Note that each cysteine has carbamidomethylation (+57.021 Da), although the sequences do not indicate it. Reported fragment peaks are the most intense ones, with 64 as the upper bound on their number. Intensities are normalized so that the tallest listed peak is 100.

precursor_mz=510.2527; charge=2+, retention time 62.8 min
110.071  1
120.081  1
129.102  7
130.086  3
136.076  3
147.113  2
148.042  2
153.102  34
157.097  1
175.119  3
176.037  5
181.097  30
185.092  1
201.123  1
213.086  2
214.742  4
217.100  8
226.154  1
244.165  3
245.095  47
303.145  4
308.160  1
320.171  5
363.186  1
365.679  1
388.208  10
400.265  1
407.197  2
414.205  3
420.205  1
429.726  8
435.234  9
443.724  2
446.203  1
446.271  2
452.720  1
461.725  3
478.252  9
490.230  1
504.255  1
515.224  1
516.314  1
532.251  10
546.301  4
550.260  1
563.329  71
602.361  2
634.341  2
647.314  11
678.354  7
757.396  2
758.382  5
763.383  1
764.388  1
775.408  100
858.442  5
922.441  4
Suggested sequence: PM(+15.99)PDYRPK
Estimated probability: 99%
Calculated mass: 1018.4906 Da | Share of listed intensity explained: 77% | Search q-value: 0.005 | Precursor neutral mass: 1018.491 Da | Termini: one end was not made by the enzyme | Order not fixed by the main ion series: none
What each peak is:
m/z 129.102: y1-18
m/z 130.086: y1-17
m/z 136.076: Imm-Y
m/z 147.113: y1
m/z 181.097: b2-64
m/z 185.092: internal PD-28
m/z 213.086: internal PD
m/z 217.100: a2
m/z 226.154: y2-18
m/z 244.165: y2
m/z 245.095: b2
m/z 320.171: internal YR
m/z 388.208: y6(2+)
m/z 400.265: y3
m/z 429.726: y7-64(2+)
m/z 452.720: y7-18(2+)
m/z 461.725: y7(2+)
m/z 478.252: precursor-64(2+)
m/z 532.251: internal PDYR
m/z 546.301: y4-17
m/z 563.329: y4
m/z 678.354: y5
m/z 757.396: y6-18
m/z 758.382: y6-17
m/z 775.408: y6
m/z 858.442: y7-64
m/z 922.441: y7

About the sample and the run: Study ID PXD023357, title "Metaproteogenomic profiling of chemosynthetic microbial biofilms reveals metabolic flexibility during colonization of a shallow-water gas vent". Sample details: organism: microbial mat metagenome (Epsilon- and Gammaproteobacteria); material: filamentous microbial biofilm; setting: shallow-water marine gas vent, about 3 m depth; extract: total protein, Laemmli buffer and urea, in-gel trypsin digest; method: label-free nanoLC-MS/MS, C18, Q Exactive HF, data-dependent acquisition. The protease used was trypsin.